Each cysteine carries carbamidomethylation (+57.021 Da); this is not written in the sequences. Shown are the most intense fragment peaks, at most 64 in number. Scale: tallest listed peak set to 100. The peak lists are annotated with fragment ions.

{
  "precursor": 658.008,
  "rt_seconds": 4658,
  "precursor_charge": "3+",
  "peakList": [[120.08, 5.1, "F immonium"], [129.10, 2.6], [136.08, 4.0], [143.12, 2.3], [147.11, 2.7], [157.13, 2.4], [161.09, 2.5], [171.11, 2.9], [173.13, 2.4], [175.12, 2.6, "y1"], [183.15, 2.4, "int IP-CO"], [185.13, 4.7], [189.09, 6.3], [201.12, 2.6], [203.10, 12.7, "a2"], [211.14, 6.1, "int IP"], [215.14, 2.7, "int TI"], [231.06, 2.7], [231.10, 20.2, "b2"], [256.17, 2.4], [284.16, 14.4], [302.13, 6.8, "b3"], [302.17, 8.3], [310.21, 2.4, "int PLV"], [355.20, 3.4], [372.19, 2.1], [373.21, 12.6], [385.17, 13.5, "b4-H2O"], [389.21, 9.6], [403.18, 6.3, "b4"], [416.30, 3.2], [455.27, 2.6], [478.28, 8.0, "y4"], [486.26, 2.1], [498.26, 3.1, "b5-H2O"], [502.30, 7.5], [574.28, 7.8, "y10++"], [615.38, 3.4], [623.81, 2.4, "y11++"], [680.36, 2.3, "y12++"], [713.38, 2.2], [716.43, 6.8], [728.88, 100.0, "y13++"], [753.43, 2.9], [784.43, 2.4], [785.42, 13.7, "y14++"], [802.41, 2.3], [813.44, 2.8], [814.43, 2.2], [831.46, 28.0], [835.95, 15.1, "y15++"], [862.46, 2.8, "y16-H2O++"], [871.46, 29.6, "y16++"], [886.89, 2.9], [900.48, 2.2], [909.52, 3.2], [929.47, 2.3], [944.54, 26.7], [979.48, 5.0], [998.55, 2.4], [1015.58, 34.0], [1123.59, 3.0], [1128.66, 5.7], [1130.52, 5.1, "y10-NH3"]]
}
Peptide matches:
1) TEATIPLVPGRDEDFVGR (prob. 0.99)
Modified residues: none | Chemical formula: C86H138N24O29 | Theoretical neutral mass: 1971.0062 Da | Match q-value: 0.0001 | Protein's organism: Mus musculus | Measured neutral mass: 1971.002 Da | Order taken from the database: T1-E2, P9-D14, F15-G17
Another precursor seems to contribute: TSIAIDTIINQK, 2+, precursor 658.87. Ions: 147.11: y1, 189.09: b2, 302.17: b3, 373.21: b4, 389.21: y3, 502.30: y4, 615.38: y5, 716.43: y6, 831.46: y7, 944.54: y8, 1015.58: y9, 1128.66: y10

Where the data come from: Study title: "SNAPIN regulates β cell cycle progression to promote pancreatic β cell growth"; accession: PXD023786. Sampled organism(s): Mus musculus. Experimental condition: strain: Min6; material: pancreatic beta cell line cells; treatment: anti-Flag pull-down; extract: Flag immunoprecipitation eluate. For digestion, trypsin was used. Acquisition: HCD on Orbitrap Fusion Lumos.